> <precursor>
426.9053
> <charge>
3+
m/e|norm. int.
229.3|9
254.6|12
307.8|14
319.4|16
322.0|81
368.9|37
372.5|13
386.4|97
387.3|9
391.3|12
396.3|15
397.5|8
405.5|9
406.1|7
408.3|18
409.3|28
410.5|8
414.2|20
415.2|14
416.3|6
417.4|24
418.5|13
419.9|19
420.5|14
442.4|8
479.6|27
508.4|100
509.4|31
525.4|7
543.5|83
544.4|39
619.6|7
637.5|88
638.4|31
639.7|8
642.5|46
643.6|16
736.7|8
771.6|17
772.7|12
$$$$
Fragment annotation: y3 508.4, y4 637.5, y4++ 319.4, y5 736.7, y5++ 368.9, y6++ 442.4, b4 396.3, b5 543.5, b6 642.5, b6++ 322.0, b7 771.6, b7++ 386.4, b8++ 479.6, b5-H2O 525.4, y3 13C 509.4, b5 13C 544.4, y4 13C 638.4, b6 13C 643.6
Rank 1: KGPIFVEWFR 0.99
Molecular formula: C64H91N15O13 | Calculated mass: 1277.6921 Da | Backbone bonds with an ion: 5 of 9 | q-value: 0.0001 | Residues the ladder does not order: K1-I4, F9-R10

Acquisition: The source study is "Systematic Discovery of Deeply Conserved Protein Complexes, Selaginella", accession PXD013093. The sample is from Selaginella moellendorffii. Sample conditions: run type: fraction series; material: green tissue; extract: native protein extract, size exclusion chromatography; fraction: SEC fraction 20. The protease used was trypsin. Which instrument? Orbitrap Fusion Lumos. MS2 resolution: low (0.5 m/z tolerance).